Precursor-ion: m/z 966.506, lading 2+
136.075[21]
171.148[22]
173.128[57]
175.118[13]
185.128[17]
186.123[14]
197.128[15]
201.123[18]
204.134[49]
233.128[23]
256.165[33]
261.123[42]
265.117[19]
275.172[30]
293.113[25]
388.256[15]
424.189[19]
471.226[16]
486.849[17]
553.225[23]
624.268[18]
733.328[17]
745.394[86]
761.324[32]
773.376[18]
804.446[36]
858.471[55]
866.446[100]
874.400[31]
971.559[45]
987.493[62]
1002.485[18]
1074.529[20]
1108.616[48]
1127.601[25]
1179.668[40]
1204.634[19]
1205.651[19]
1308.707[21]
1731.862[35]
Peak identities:
y2 +GK 204.13
y3 +A 275.17
y4 +L 388.26
y7 +PEM 745.39
y8 +L 858.47
y9 +I 971.56
y10 +H 1108.62
y11 +A 1179.67
y12 +E 1308.71
y15 +PYY 1731.86
y15^2+ 866.45
b2 +TV 201.12
b9 1074.53
y2-H2O 186.12
a2 173.13
int LA 185.13
int VP 197.13
int PY-CO 233.13
int PY 261.12
int YE-CO 265.12
int YE 293.11
int PYY 424.19
int LPEM 471.23
int PYYEA 624.27
int PYYEAH 761.32
imm. Y 136.08
Shortlist:
1. TVPYYEAHILPEMLAGK: almost certain
Modified residues: none
Calculated mass: 1930.9863 Da
Cleavages seen: 10 of 16
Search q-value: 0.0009
Protein match: 2,3-bisphosphoglycerate-dependent phosphoglycerate mutase (gpmA, E6MHG1)
Organism: Pseudoramibacter alactolyticus
Precursor neutral mass: 1930.997 Da
Order taken from the database: T1-V2, P3-Y5, P11-M13, G16-K17

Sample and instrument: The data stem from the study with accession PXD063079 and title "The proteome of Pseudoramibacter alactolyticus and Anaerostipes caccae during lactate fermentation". The study's record names Anaerostipes caccae and Pseudoramibacter alactolyticus. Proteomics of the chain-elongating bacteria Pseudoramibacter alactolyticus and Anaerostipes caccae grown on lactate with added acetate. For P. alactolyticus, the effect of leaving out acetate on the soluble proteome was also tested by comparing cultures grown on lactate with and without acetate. Conditions of this sample: material: cells; time: mid-exponential phase. Peptides were produced with trypsin as the protease. Fragmentation: HCD; instrument: Q Exactive.